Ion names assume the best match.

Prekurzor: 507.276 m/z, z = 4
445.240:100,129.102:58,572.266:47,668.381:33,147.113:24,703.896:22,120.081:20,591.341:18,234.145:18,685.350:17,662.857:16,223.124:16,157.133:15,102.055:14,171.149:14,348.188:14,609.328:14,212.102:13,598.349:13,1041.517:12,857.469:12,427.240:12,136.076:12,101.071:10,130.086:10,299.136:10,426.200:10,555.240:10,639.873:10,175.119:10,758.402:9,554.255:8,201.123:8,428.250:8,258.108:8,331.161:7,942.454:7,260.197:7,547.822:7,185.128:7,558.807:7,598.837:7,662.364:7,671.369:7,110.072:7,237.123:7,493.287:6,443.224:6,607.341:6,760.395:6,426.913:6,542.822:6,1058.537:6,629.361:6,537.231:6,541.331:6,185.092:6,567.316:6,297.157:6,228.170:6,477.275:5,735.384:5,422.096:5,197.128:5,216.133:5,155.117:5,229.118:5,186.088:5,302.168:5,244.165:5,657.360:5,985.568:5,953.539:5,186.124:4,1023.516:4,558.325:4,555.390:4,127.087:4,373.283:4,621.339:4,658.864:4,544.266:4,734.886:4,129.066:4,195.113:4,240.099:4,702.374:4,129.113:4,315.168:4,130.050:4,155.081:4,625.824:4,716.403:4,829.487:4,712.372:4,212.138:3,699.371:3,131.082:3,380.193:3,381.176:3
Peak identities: 147.11 (y1 +K), 234.15 (y2 +S), 348.19 (y3 +N), 445.24 (y4 +P), 223.12 (y4 2+), 558.33 (y5 +I), 629.36 (y6 +A), 758.40 (y7 +E), 857.47 (y8 +V), 985.57 (y9 +K), 493.29 (y9 2+), 542.82 (y10 2+ +V), 607.34 (y11 2+ +E), 671.37 (y12 2+ +Q), 186.12 (b2 +KG), 315.17 (b3 +E), 443.22 (b4 +Q), 572.27 (b5 +E), 685.35 (b6 +L), 942.45 (b8 +QE), 1041.52 (b9 +V), 699.37 (b12 2+ +KVE), 734.89 (b13 2+ +A), 129.10 (y1-H2O), 130.09 (y1-NH3), 216.13 (y2-H2O), 331.16 (y3-NH3), 662.36 (y12-H2O 2+), 662.86 (y12-NH3 2+), 297.16 (b3-H2O), 426.20 (b4-NH3), 554.26 (b5-H2O), 555.24 (b5-NH3), 1023.52 (b9-H2O), 657.36 (a6), 157.13 (int(AI-CO)), 185.13 (int(AI)), 201.12 (int(EV-CO)), 212.10 (int(PN)), 228.17 (int(VK)), 229.12 (int(EV)), 240.10 (int(EQ-H2O)), 258.11 (int(EQ)), 299.14 (int(PNS)), 428.25 (int(KVEA)), 101.07 (Imm-Q), 102.06 (Imm-E), 735.38 (b13 2+ iso1)
Putative IDs:
1) KGEQELQEVKVEAIPNSK, confident, 99%
Chemical formula: C87H148N24O31
Intensity explained: 62%
Backbone bonds with an ion: 16 of 17
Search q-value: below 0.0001
From protein: Neutral amino acid transporter A (Slc1a4, O35874)
Location: 484-501

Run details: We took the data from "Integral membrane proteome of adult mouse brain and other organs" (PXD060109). Sample: Mus musculus. Conditions of this sample: genotype: wild type; material: forebrain; extract: integral membrane fraction (carbonate-extracted); time: adult. enzyme=trypsin.